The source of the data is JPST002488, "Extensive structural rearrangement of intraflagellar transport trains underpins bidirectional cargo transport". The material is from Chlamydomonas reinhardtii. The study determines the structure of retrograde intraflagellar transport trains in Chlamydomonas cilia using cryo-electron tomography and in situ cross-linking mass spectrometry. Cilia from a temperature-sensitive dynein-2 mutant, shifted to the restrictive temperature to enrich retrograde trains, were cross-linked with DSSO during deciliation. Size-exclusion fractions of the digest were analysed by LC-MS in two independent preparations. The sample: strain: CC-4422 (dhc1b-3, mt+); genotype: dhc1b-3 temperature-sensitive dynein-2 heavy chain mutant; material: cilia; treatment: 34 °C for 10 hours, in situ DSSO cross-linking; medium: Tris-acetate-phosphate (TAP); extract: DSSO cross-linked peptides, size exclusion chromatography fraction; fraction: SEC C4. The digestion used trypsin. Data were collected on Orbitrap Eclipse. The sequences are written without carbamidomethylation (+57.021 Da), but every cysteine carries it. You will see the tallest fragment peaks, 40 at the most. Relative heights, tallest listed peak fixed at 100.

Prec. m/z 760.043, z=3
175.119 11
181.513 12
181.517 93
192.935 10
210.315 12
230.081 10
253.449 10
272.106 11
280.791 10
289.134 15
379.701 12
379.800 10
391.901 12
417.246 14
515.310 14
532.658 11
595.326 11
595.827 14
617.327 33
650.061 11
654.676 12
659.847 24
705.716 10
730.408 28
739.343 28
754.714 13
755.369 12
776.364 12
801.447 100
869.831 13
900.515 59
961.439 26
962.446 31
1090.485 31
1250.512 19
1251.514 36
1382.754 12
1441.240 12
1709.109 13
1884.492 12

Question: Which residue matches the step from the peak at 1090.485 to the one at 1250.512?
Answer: A residue mass of 160.031, that of cysteine (C) with carbamidomethylation, matches the observed gap of 160.027.

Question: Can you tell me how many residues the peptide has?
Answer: Number of residues: 19.

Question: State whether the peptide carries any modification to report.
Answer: No.

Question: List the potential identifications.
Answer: STMLRQEDECKVALAELER
Assignment confidence: 99%

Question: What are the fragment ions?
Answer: 175.119 y1; 417.246 y3; 617.327 y5; 730.408 y6; 801.447 y7; 900.515 y8; 961.439 b8; 1090.485 b9; 1250.512 b10; 739.343 b12++; 289.134 int CK; 962.446 b8 isotope

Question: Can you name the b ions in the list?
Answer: b8, b9, b10 and b12.